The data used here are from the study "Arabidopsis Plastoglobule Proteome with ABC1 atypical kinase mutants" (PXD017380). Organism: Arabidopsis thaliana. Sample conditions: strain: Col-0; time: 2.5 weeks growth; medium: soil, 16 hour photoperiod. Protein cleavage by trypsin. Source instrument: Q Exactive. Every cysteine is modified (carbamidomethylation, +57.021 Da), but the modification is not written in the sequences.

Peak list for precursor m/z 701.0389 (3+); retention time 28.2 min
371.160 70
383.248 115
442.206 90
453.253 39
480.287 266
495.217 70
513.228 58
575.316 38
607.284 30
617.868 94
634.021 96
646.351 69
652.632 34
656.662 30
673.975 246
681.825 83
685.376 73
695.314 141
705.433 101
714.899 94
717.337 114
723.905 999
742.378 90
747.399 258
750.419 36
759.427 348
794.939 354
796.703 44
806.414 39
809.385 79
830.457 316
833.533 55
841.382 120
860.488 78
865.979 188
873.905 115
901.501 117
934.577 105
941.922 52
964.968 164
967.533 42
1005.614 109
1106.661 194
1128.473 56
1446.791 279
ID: DSPAAAAAPDGATATKPKPPPIG (confidence 99%)
Precursor error: +4.6 ppm; Intensity explained: 62%; Backbone bonds with an ion: 13 of 22; Order not fixed by the main ion series: D1-P3, P9-D10, G11-A12, P17-K18, P19-G23
Matched peaks:
371.16: b(4)
480.29: y(5)
495.22: b(6)-H2O
513.23: b(6)
617.87: y(13)^2
705.43: y(7)
714.90: y(15)-H2O^2
723.91: y(15)^2
750.42: y(16)-H2O^2
759.43: y(16)^2
794.94: y(17)^2
830.46: y(18)^2
833.53: y(8)
865.98: y(19)^2
901.50: y(20)^2
934.58: y(9)
1005.61: y(10)
1106.66: y(11)
1446.79: y(15)